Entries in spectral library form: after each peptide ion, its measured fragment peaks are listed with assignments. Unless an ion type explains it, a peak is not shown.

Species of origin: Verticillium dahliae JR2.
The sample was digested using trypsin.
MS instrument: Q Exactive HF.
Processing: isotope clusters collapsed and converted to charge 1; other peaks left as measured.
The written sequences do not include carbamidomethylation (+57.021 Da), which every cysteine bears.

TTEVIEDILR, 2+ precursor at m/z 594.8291
84.045 ... 4 <imm E-H2O>; 86.097 ... 47 <imm L/I>;
102.055 ... 11 <imm E>; 175.120 ... 18 <y1>;
185.092 ... 63 <b2-H2O>; 201.122 ... 14 <int EV-CO>;
203.103 ... 46 <b2>; 229.118 ... 8 <int EV>;
231.098 ... 14 <int TE>; 288.203 ... 8 <y2>;
314.135 ... 48 <b3-H2O>; 332.145 ... 31 <b3>;
401.285 ... 28 <y3>; 403.221 ... 5 <a4>;
431.215 ... 11 <b4>; 516.315 ... 24 <y4>;
645.358 ... 58 <y5>; 758.442 ... 100 <y6>;
857.509 ... 52 <y7>; 986.553 ... 70 <y8>
Confidence: 99%

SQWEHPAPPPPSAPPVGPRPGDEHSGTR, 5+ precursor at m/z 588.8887
216.098 ... 6 <b2>; 238.119 ... 6 <int PSA-H2O>;
256.129 ... 4 <int PSA>; 334.658 ... 4 <y6-H2O++>;
343.663 ... 3 <y6++>; 353.181 ... 3 <int PPSA>;
420.219 ... 4 <y4>; 458.207 ... 2 <b8-H2O++>;
458.704 ... 3 <b8-NH3++>; 604.794 ... 3 <y11++>;
668.279 ... 6 <b5>; 686.319 ... 6 <y6>;
765.334 ... 3 <b6>; 771.378 ... 3 <y15-NH3++>;
808.372 ... 6 <a7>; 836.369 ... 41 <b7>;
933.423 ... 18 <b8>; 1002.482 ... 5 <a9>;
1030.474 ... 13 <b9>; 1265.608 ... 7 <y12>;
1364.669 ... 5 <y13>; 1461.718 ... 43 <y14>;
1558.773 ... 100 <y15>; 1629.811 ... 19 <y16>;
1716.843 ... 39 <y17>; 1813.895 ... 48 <y18>;
1910.950 ... 54 <y19>; 2105.058 ... 4 <y21>
Confidence: 99%

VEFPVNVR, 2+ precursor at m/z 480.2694
70.066 ... 12 <imm P>; 72.081 ... 35 <imm V>;
84.045 ... 2 <imm E-H2O>; 102.055 ... 5 <imm E>;
120.081 ... 34 <imm F>; 169.133 ... 3 <int PV-CO>;
175.119 ... 9 <y1>; 197.128 ... 2 <int PV>;
201.123 ... 52 <a2>; 229.118 ... 57 <b2>;
311.172 ... 2 <int PVN>; 366.212 ... 8 <y6++>;
388.228 ... 5 <y3>; 487.296 ... 9 <y4>;
567.333 ... 2 <y5-NH3>; 584.351 ... 100 <y5>;
731.421 ... 43 <y6>; 860.454 ... 6 <y7>
Confidence: 99%

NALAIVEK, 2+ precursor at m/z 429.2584
72.081 ... 27 <imm V>; 84.045 ... 8 <imm E-H2O>;
84.081 ... 22 <imm K-NH3>; 86.097 ... 100 <imm L/I>;
87.056 ... 17 <a1>; 129.102 ... 47 <y1-H2O>;
130.087 ... 16 <y1-NH3>; 147.113 ... 28 <y1>;
157.134 ... 19 <int AL-CO>; 158.093 ... 88 <a2>;
185.128 ... 21 <int AL>; 186.088 ... 41 <b2>;
258.144 ... 20 <y2-H2O>; 276.155 ... 25 <y2>;
298.211 ... 17 <int LAI>; 299.173 ... 15 <b3>;
375.224 ... 42 <y3>; 488.309 ... 15 <y4>;
559.345 ... 55 <y5>; 672.428 ... 29 <y6>
Confidence: 99%

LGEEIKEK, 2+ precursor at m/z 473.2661
84.045 ... 1 <imm E-H2O>; 84.082 ... 7 <imm K-NH3>;
86.097 ... 100 <imm L/I>; 102.056 ... 7 <imm E>;
129.102 ... 22 <y1-H2O>; 130.087 ... 6 <y1-NH3>;
143.118 ... 10 <a2>; 147.113 ... 9 <y1>;
159.076 ... 2 <int GE-CO>; 171.113 ... 25 <b2>;
187.072 ... 10 <int GE>; 242.187 ... 5 <int IK>;
258.146 ... 11 <y2-H2O>; 259.094 ... 3 <int EE>;
276.155 ... 8 <y2>; 300.156 ... 5 <b3>;
316.114 ... 12 <int GEE>; 371.228 ... 1 <int EIK>;
386.242 ... 3 <y3-H2O>; 388.214 ... 2 <y6++>;
401.203 ... 1 <a4>; 404.251 ... 13 <y3>;
429.199 ... 9 <b4>; 464.263 ... 1 <p-H2O++>;
500.272 ... 1 <int EEIK>; 517.337 ... 14 <y4>;
628.364 ... 3 <y5-H2O>; 646.377 ... 14 <y5>;
757.410 ... 10 <y6-H2O>; 775.419 ... 14 <y6>;
814.427 ... 3 <y7-H2O>; 832.442 ... 71 <y7>;
945.527 ... 25 <p>
Confidence: 99%

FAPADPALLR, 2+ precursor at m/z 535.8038
86.097 ... 6 <imm L/I>; 120.081 ... 30 <imm F>;
141.102 ... 22 <int AP-CO>; 169.097 ... 22 <int AP>;
175.119 ... 6 <y1>; 191.118 ... 22 <a2>;
219.113 ... 9 <b2>; 282.182 ... 2 <int PAL>;
284.124 ... 39 <int PAD>; 288.204 ... 2 <y2>;
355.161 ... 1 <int APAD>; 401.289 ... 1 <y3>;
472.326 ... 3 <y4>; 552.355 ... 1 <y5-NH3>;
569.377 ... 100 <y5>; 684.405 ... 29 <y6>;
755.441 ... 25 <y7>; 852.494 ... 85 <y8>
Confidence: 99%